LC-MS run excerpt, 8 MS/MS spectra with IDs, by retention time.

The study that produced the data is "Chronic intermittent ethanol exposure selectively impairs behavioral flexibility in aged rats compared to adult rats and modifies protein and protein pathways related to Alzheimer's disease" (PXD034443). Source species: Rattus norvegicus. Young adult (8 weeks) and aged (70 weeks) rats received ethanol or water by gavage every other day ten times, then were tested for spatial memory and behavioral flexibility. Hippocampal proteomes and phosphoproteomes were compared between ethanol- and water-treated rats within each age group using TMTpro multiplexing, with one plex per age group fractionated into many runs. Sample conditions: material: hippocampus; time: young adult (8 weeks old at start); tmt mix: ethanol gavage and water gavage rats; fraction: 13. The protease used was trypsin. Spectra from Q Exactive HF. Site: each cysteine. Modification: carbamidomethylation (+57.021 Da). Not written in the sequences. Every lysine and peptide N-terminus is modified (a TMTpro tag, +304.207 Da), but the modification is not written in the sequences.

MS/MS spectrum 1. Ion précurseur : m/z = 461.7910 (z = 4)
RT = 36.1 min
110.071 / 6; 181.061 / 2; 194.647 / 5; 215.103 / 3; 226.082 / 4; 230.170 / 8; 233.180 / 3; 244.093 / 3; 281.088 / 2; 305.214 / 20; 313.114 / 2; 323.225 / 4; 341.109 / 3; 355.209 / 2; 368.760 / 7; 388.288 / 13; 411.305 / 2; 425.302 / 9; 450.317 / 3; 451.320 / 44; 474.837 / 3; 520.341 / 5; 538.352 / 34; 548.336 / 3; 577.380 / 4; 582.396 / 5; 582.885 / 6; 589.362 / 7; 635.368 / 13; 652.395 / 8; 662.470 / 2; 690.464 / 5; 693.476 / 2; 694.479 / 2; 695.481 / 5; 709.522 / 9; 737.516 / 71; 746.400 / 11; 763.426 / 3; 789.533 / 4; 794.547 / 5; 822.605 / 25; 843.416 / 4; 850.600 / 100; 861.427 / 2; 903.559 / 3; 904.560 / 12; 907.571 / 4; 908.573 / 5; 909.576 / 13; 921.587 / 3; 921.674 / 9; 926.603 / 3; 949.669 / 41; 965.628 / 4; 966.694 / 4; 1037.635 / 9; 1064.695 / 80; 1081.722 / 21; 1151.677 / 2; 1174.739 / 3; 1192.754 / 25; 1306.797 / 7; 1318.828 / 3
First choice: KIVDQNSK, secure, 99%
Molecular formula: C63[13C]21H145N15[15N]6O23
Monoisotopic mass: 1843.1349 Da
Source protein: Carboxypeptidase E (Cpe, P15087)
Order not fixed by the main ion series: none
Matched peaks: 215.10 VD internal, 244.09 DQ internal, 305.21 whole tag, 451.32 y1, 520.34 y2-H2O, 538.35 y2, 635.37 y3-NH3, 652.40 y3, 709.52 a1, 737.52 b1, 763.43 y4-NH3, 822.61 a2, 850.60 b2, 921.67 a3, 949.67 b3, 1064.70 b4, 1174.74 b5-H2O, 1192.75 b5, 1306.80 b6

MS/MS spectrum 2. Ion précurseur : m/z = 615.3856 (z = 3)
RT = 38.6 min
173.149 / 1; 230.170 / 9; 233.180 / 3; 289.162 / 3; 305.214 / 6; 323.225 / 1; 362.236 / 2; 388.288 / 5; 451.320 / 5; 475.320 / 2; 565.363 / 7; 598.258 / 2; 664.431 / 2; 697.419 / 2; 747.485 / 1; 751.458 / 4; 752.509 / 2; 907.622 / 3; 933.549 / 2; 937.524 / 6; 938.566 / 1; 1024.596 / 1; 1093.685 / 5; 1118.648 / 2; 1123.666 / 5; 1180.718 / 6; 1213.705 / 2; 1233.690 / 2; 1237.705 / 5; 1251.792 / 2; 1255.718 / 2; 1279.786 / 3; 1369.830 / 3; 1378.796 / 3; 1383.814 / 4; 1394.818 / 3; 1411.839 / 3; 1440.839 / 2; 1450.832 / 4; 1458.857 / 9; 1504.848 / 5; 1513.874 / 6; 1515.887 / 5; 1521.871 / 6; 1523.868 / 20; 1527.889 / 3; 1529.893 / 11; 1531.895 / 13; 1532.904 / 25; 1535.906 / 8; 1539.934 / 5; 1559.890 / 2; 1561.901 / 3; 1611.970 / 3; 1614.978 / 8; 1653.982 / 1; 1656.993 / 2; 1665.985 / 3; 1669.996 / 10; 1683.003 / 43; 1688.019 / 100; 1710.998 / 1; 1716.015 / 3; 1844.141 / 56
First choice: GLKGESVNK, probable, 90%
Molecular formula: C63[13C]21H145N15[15N]6O23
Monoisotopic mass: 1843.1349 Da
Source protein: Aldehyde dehydrogenase family 3 member A2 (Aldh3a2, P30839)
Order not fixed by the main ion series: G4-E5
Matched peaks: 305.21 whole tag, 362.24 b1, 451.32 y1, 475.32 b2, 565.36 y2, 664.43 y3, 697.42 b8 2+, 751.46 y4, 907.62 b3, 937.52 y6, 1093.69 b5, 1180.72 b6, 1251.79 a7, 1279.79 b7, 1369.83 y7, 1844.14 precursor

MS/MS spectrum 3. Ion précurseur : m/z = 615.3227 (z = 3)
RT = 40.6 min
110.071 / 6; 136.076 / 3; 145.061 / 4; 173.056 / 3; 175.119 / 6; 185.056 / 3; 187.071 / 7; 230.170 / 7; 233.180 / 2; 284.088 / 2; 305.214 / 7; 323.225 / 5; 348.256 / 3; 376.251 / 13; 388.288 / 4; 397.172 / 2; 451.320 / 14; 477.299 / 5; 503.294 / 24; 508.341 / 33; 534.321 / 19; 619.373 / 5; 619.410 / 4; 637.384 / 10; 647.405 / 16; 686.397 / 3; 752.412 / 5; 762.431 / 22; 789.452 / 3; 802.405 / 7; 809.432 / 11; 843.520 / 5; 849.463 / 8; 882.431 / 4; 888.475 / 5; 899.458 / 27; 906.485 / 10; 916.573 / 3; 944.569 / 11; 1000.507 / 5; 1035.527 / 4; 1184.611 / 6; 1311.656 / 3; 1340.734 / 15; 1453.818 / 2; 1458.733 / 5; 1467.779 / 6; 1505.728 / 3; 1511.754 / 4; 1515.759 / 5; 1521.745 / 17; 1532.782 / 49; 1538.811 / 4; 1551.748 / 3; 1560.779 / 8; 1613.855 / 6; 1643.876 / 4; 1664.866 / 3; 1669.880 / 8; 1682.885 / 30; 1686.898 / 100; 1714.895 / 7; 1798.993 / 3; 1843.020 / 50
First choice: ATGLDSGEGDEGK, secure, 99%
Molecular formula: C64[13C]14H128N16[15N]4O30
Monoisotopic mass: 1842.9456 Da
Source protein: WD repeat-containing protein 81 (Wdr81, D4A929)
Order not fixed by the main ion series: none
Matched peaks: 305.21 whole tag, 348.26 a1, 376.25 b1, 451.32 y1, 477.30 b2, 508.34 y2, 534.32 b3, 619.37 y3-H2O, 619.41 a4, 637.38 y3, 647.41 b4, 752.41 y4, 762.43 b5, 809.43 y5, 849.46 b6, 888.48 b7-H2O, 906.49 b7, 1035.53 b8

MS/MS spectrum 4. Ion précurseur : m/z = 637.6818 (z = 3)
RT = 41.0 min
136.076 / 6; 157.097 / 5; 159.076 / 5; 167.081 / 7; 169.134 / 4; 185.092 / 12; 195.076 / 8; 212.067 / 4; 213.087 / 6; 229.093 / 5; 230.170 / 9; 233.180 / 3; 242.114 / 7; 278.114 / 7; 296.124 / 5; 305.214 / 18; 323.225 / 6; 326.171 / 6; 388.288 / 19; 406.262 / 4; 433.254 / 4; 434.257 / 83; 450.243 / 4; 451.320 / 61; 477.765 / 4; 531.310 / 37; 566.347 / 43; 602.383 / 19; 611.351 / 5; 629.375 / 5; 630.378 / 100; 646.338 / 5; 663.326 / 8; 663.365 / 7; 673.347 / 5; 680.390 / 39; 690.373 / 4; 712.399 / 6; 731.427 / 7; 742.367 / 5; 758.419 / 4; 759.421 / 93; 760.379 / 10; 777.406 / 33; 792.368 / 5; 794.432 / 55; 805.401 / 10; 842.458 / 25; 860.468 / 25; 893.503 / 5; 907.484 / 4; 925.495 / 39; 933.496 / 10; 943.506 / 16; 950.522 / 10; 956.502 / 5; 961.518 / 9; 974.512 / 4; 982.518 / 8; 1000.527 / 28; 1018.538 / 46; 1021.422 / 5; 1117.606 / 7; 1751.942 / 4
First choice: EPVETTGVNNDK, secure, 99%
Molecular formula: C69[13C]14H137N17[15N]4O29
Monoisotopic mass: 1910.0242 Da
Source protein: Anamorsin (Ciapin1, Q5XID1)
Order not fixed by the main ion series: none
Matched peaks: 157.10 GV internal, 159.08 TG internal, 229.09 NN internal, 305.21 whole tag, 326.17 PVE internal, 406.26 a1, 434.26 b1, 451.32 y1, 531.31 b2, 566.35 y2, 602.38 a3, 630.38 b3, 663.37 y3-NH3, 680.39 y3, 731.43 a4, 759.42 b4, 777.41 y4-NH3, 794.43 y4, 842.46 b5-H2O, 860.47 b5, 893.50 y5, 933.50 y6-NH3, 943.51 b6-H2O, 950.52 y6, 961.52 b6, 1000.53 b7-H2O, 1018.54 b7, 1117.61 b8

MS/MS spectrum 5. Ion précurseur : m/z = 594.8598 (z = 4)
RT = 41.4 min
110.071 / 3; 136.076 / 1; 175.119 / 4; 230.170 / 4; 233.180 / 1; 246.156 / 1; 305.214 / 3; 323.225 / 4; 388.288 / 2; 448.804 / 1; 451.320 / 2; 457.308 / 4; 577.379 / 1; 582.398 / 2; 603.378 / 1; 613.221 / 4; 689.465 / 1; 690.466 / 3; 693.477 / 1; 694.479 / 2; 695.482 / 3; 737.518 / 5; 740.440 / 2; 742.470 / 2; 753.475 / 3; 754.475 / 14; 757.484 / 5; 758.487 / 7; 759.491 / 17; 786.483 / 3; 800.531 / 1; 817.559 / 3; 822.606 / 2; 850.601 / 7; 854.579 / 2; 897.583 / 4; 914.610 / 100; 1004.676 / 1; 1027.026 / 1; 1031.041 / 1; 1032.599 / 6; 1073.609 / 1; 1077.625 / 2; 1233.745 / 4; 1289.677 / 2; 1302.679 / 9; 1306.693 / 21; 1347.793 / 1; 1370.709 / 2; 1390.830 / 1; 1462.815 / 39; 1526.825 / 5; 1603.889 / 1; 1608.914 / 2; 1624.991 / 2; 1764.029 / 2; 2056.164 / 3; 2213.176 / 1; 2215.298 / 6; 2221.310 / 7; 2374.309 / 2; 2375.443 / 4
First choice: KLPGGGDNDPPLKR, secure, 99%
Molecular formula: C87[13C]21H181N23[15N]6O29
Monoisotopic mass: 2375.4107 Da
Order not fixed by the main ion series: P3-G4, G5-D7, P11-K13
Matched peaks: 175.12 y1, 305.21 whole tag, 737.52 b1, 800.53 y4-NH3, 817.56 y4, 822.61 a2, 850.60 b2, 897.58 y5-NH3, 914.61 y5, 1004.68 b4, 1233.75 b7, 1347.79 b8, 1462.82 b9, 1526.83 y12

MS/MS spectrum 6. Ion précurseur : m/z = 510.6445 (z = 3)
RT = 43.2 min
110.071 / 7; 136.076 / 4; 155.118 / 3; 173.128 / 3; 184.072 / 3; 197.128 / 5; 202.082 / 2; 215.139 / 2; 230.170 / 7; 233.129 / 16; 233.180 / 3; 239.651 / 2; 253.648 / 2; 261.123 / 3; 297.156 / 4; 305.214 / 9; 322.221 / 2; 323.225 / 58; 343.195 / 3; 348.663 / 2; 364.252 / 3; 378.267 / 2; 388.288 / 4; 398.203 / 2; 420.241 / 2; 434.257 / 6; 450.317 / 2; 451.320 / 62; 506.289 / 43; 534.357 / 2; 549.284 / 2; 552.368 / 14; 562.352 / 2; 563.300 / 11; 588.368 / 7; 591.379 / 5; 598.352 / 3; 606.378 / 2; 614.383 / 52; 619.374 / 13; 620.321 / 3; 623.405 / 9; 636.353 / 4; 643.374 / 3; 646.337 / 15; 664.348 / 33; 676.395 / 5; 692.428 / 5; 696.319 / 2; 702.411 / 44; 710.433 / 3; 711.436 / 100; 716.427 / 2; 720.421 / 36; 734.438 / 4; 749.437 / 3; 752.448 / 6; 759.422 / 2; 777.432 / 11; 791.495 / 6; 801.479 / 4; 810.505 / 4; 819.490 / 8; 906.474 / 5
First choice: NSITVPYK, secure, 99%
Molecular formula: C58[13C]14H118N12[15N]4O19
Monoisotopic mass: 1528.9110 Da
Order not fixed by the main ion series: N1-S2
Matched peaks: 136.08 immonium Y, 197.13 VP internal, 215.14 IT internal, 233.13 PY-CO internal, 261.12 PY internal, 305.21 whole tag, 451.32 y1, 506.29 b2, 591.38 a3, 614.38 y2, 619.37 b3, 692.43 a4, 702.41 b4-H2O, 711.44 y3, 720.42 b4, 791.50 a5, 801.48 b5-H2O, 810.51 y4, 819.49 b5

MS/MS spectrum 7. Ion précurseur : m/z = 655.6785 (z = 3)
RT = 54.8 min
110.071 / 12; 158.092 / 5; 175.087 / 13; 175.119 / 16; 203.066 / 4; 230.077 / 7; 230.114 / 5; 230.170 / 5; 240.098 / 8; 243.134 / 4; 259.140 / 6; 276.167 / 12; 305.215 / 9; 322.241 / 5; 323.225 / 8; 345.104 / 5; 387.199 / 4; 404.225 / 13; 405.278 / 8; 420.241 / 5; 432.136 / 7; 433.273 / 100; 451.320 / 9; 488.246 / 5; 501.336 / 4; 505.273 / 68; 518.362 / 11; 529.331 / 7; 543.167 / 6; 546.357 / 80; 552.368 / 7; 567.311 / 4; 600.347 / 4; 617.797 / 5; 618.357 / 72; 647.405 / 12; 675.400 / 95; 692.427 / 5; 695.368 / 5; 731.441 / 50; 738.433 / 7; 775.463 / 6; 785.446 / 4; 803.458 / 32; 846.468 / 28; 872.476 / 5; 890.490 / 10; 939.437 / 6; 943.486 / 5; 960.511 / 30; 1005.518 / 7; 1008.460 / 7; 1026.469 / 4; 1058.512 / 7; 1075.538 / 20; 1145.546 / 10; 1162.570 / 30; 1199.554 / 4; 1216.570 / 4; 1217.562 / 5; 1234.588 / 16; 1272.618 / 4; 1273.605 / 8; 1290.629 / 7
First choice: QLEQSDNDLLTQTR, secure, 99%
Molecular formula: C75[13C]7H138N22[15N]2O31
Monoisotopic mass: 1964.0135 Da
Source protein: RUN and FYVE domain containing 2 (Rufy2, A0A8I5ZTG8)
Order not fixed by the main ion series: none
Matched peaks: 158.09 y1-NH3, 175.12 y1, 203.07 SD internal, 230.08 DN internal, 230.11 TQ internal, 243.13 LE internal, 259.14 y2-NH3, 276.17 y2, 305.22 whole tag, 345.10 DND internal, 387.20 y3-NH3, 404.23 y3, 405.28 a1, 432.14 SDND internal, 433.27 b1, 488.25 y4-NH3, 505.27 y4, 518.36 a2, 529.33 b2-NH3, 546.36 b2, 600.35 y5-H2O, 618.36 y5, 647.41 a3, 675.40 b3, 731.44 y6, 775.46 a4, 785.45 b4-H2O, 803.46 b4, 846.47 y7, 872.48 b5-H2O, 890.49 b5, 943.49 y8-NH3, 960.51 y8, 1005.52 b6, 1058.51 y9-NH3, 1075.54 y9, 1145.55 y10-NH3, 1162.57 y10, 1216.57 b8-H2O, 1217.56 b8-NH3, 1234.59 b8, 1272.62 y11-H2O, 1273.61 y11-NH3, 1290.63 y11

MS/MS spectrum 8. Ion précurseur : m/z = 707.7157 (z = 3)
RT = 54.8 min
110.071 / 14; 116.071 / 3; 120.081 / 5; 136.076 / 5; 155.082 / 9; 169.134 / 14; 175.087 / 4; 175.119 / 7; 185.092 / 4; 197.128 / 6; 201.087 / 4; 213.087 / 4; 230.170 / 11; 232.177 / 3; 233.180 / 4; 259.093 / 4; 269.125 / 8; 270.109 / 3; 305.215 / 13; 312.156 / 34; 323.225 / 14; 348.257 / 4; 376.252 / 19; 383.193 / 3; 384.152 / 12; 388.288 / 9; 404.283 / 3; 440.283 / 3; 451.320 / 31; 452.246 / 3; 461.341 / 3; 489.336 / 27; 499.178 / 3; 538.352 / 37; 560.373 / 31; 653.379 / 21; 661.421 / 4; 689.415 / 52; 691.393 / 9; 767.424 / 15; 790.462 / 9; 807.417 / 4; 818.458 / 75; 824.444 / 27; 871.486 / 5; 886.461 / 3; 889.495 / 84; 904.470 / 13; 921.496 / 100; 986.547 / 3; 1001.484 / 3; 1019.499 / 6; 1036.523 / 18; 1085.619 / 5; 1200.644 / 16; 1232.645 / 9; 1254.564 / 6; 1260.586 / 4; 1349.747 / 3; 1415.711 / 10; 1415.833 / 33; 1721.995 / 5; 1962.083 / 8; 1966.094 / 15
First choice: AIAEEAPVDPGNDSK, secure, 99%
Molecular formula: C79[13C]14H151N19[15N]4O32
Monoisotopic mass: 2120.1247 Da
Source protein: Zinc finger CCCH-type with G patch domain-containing protein (Zgpat, Q5PPF5)
Order not fixed by the main ion series: none
Matched peaks: 155.08 PG internal, 169.13 PV-CO internal, 185.09 DP-CO internal, 197.13 PV internal, 201.09 AE internal, 213.09 DP internal, 259.09 EE internal, 269.13 PGN internal, 270.11 DPG internal, 305.22 whole tag, 312.16 PVD internal, 348.26 a1, 376.25 b1, 383.19 APVD internal, 384.15 DPGN internal, 451.32 y1, 452.25 y6-H2O 2+, 461.34 a2, 489.34 b2, 538.35 y2, 560.37 b3, 653.38 y3, 661.42 a4, 689.42 b4, 767.42 y4, 790.46 a5, 807.42 y5-NH3, 818.46 b5, 824.44 y5, 871.49 b6-H2O, 889.50 b6, 904.47 y6-NH3, 921.50 y6, 986.55 b7, 1019.50 y7-NH3, 1036.52 y7, 1085.62 b8, 1200.64 b9, 1232.65 y9